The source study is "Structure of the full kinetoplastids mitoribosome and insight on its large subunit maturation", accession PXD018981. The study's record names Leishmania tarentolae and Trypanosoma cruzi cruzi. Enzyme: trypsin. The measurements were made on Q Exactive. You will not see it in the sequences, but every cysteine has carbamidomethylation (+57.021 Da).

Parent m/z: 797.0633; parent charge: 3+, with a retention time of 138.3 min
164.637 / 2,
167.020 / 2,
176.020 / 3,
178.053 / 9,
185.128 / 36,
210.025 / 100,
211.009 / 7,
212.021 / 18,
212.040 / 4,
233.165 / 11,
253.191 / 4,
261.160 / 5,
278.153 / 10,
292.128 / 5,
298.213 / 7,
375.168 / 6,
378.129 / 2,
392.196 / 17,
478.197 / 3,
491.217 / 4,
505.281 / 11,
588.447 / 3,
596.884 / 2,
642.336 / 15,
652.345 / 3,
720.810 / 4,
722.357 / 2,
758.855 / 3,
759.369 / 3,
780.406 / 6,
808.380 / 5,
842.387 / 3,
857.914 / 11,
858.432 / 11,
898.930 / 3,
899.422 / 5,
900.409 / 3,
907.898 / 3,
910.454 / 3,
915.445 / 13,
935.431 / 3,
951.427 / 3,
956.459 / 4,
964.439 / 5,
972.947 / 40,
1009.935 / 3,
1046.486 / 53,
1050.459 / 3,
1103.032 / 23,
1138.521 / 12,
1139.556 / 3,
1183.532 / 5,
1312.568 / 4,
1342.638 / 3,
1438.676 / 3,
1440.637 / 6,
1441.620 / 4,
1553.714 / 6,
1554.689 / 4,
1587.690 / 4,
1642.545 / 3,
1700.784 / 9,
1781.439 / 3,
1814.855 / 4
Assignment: LAIFDDVVRSCGFEQFLNMK, 0.99
Modified residues: only the fixed ones | Monoisotopic mass: 2388.1606 Da | Bond coverage: 13 of 19 | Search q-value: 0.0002 | From protein: Putative 2-oxoglutarate dehydrogenase subunit (C3747_9g293, A0A2V2XGN7) | Precursor neutral mass: 2388.168 Da | Stretches of unproven order: R9-E14, M19-K20
Peak annotations:
- 185.128: b2+
- 233.165: internal-IF-CO
- 261.160: internal-IF
- 278.153: y2+
- 298.213: b3+
- 375.168: y3-NH3+
- 378.129: internal-FDD
- 392.196: y3+
- 505.281: y4+
- 652.345: y5+
- 758.855: y12++
- 759.369: y19+++
- 780.406: y6+
- 808.380: y13++
- 857.914: y14++
- 915.445: y15++
- 964.439: y16-NH3++
- 972.947: y16++
- 1046.486: y17++
- 1103.032: y18++